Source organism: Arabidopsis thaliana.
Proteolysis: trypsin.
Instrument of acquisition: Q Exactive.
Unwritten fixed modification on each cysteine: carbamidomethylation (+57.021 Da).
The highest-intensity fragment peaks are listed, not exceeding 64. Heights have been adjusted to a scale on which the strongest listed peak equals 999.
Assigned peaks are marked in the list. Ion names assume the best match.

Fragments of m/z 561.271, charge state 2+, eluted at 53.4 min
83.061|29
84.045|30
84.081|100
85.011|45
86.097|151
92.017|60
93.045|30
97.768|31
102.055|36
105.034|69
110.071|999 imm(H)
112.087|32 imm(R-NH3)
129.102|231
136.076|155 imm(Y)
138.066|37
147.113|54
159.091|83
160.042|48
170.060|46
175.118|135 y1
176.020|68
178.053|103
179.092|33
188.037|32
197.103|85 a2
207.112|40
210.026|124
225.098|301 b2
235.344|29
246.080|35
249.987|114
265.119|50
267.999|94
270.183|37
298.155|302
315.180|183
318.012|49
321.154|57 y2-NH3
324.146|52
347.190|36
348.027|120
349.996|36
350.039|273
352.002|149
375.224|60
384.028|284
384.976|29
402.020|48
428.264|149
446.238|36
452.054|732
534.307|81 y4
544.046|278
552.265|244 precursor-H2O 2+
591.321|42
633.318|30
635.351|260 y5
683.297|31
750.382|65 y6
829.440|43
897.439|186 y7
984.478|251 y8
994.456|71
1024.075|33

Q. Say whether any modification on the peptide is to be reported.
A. No.

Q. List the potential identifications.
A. HSFDTPVYR - almost certain

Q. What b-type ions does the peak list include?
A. b2.

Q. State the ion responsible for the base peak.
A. Ion imm(H) is the peak at m/z 110.071: the immonium ion of histidine.

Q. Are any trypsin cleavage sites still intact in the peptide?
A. No.

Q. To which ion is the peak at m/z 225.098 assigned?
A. Assignment for m/z 225.098: b2, i.e. the first 2 residues (HS), charge 1+.